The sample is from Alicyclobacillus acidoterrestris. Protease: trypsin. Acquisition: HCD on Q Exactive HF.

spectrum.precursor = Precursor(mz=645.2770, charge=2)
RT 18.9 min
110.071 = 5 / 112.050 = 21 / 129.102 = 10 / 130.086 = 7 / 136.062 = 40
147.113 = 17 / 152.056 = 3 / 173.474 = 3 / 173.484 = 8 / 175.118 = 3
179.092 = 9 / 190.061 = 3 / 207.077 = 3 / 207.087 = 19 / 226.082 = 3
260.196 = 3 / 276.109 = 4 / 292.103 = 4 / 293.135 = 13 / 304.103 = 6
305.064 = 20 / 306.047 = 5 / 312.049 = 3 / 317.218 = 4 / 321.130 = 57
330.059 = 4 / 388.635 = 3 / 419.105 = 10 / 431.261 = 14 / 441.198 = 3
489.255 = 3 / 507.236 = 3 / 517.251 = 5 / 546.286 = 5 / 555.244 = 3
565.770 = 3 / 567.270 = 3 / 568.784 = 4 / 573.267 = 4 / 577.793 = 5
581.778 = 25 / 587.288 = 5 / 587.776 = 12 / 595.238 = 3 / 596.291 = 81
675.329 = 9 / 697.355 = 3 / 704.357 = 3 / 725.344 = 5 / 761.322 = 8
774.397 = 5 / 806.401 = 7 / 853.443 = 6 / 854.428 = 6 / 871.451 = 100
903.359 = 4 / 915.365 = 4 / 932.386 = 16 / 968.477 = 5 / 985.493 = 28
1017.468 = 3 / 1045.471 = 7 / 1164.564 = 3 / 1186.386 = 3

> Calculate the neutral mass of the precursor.
Take the m/z, subtract 1.00728, multiply what remains by 2, and you get 1288.539 Da.

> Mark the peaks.
147.113 [y1], 260.196 [y2], 317.218 [y3], 431.261 [y4], 546.286 [y5], 675.329 [y6], 774.397 [y7], 871.451 [y8], 985.493 [y9], 305.064 [b2], 419.105 [b3], 129.102 [y1-H2O], 130.086 [y1-NH3], 853.443 [y8-H2O], 854.428 [y8-NH3], 207.087 [b2-H3PO4], 321.130 [b3-H3PO4], 517.251 [b5-H3PO4], 761.322 [b7-H3PO4], 932.386 [b9-H3PO4], 1045.471 [b10-H3PO4], 596.291 [prec-H3PO4 2+], 441.198 [int. PVED], 110.071 [Imm-H]

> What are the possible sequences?
S(ph)HNPVEDNGIK - confident

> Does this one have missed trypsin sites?
No site was missed.

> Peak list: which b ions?
b2 and b3.